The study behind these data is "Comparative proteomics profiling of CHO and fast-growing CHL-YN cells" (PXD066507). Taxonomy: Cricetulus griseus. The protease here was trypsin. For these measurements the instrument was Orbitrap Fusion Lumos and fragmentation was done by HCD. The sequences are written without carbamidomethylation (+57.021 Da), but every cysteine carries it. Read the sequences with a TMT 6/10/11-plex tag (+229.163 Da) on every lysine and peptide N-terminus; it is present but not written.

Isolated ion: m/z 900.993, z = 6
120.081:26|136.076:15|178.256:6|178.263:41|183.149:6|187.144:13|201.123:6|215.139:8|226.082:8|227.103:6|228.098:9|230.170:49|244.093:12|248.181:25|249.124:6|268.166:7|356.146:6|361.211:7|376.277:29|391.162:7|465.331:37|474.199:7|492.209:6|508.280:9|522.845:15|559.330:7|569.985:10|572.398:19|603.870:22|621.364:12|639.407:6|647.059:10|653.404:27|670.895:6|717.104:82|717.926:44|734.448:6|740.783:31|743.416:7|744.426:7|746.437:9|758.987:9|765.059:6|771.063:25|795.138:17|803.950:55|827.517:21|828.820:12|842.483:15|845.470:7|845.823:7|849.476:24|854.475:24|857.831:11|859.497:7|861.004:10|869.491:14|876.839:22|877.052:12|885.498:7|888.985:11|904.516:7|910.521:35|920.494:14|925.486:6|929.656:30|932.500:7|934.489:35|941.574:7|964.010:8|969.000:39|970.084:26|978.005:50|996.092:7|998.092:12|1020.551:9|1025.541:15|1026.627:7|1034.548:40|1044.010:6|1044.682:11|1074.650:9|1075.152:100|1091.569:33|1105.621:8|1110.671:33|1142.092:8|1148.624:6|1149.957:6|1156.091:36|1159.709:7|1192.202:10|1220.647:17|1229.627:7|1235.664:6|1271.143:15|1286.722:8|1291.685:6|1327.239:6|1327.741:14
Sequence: MFILDKVEGDTCSLNEFTITGSTYAPIGEVHKDDKPVK
Certainty: 99%
Other possibilities: none found
Mods: only the fixed ones
Calculated mass: 5399.9011 Da
Matched intensity: 76%
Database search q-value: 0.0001
Stretches of unproven order: T18-I19, P36-V37
Marked peaks: 120.081 = immonium F; 136.076 = immonium Y; 187.144 = TI-CO internal; 201.123 = SL internal; 215.139 = TI internal; 226.082 = NE-H2O internal; 230.170 = cleaved tag; 244.093 = NE internal; 249.124 = FT internal; 268.166 = PIG internal; 361.211 = b1; 376.277 = y1; 391.162 = NEF internal; 465.331 = y4²⁺; 492.209 = NEFT internal; 508.280 = b2; 522.845 = y5²⁺; 572.398 = y3; 603.870 = b6²⁺; 621.364 = b3; 647.059 = y11³⁺; 653.404 = b7²⁺; 717.104 = y13³⁺; 717.926 = b8²⁺; 734.448 = b4; 740.783 = y14³⁺; 746.437 = b9²⁺; 758.987 = y7²⁺; 795.138 = y15³⁺; 803.950 = b10²⁺; 827.517 = y8²⁺; 828.820 = y16³⁺; 845.470 = b11-H2O²⁺; 849.476 = b5; 854.475 = b11²⁺; 857.831 = y17³⁺; 876.839 = y18³⁺; 877.052 = y9²⁺; 910.521 = y19³⁺; 925.486 = b12-H2O²⁺; 929.656 = y4; 934.489 = b12²⁺; 941.574 = y10²⁺; 969.000 = b13-H2O²⁺; 970.084 = y11²⁺; 978.005 = b13²⁺; 1025.541 = b14-H2O²⁺; 1026.627 = y12²⁺; 1034.548 = b14²⁺; 1044.682 = y5; 1075.152 = y13²⁺; 1091.569 = b15²⁺; 1110.671 = y14²⁺; 1156.091 = b16²⁺; 1159.709 = y6; 1192.202 = y15²⁺; 1229.627 = b17²⁺; 1271.143 = b18-H2O²⁺